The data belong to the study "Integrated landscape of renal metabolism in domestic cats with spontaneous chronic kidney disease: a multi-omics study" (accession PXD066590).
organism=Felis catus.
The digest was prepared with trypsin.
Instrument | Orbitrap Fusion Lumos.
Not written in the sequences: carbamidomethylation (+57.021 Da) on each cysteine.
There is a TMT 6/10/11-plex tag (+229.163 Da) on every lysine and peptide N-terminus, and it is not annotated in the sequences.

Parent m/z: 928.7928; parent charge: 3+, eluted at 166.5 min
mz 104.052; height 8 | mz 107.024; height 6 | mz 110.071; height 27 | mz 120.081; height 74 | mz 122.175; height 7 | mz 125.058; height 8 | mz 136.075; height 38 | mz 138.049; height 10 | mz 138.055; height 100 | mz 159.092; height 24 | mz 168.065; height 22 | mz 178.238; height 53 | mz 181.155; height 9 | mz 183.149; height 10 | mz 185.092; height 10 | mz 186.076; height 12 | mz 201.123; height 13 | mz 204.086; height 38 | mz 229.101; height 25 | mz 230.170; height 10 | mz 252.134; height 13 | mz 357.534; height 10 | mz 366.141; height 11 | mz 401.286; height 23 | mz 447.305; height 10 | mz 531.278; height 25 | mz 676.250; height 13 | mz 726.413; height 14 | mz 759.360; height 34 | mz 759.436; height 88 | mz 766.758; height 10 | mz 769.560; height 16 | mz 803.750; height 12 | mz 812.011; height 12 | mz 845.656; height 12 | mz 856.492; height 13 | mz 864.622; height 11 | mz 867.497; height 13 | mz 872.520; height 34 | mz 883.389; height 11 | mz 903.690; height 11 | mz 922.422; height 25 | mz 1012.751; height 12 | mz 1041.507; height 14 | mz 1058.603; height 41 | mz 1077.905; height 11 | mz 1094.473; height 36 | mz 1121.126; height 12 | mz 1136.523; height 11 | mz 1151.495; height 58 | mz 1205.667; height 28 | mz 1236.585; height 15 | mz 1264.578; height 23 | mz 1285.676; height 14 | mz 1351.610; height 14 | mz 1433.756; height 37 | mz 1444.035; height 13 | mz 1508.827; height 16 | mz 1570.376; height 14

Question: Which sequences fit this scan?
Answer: WDNNYGDGISPMFWIGSVDILR
Conf.: confident, 99%

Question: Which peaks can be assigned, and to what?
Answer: 759.436 [y7]; 120.081 [Imm-F]; 1151.495 [b8]; 1058.603 [y9]; 136.075 [Imm-Y]; 1433.756 [y12]; 1094.473 [b7]; 872.520 [y8]; 759.360 [b4]; 1205.667 [y10]; 531.278 [b2]; 229.101 [PM internal]; 922.422 [b5]; 159.092 [Imm-W]; 1264.578 [b9]; 401.286 [y3]; 1236.585 [a9]; 1351.610 [b10]; 201.123 [IS internal]; 185.092 [SP internal]; 230.170 [cleaved tag]; 104.052 [Imm-M]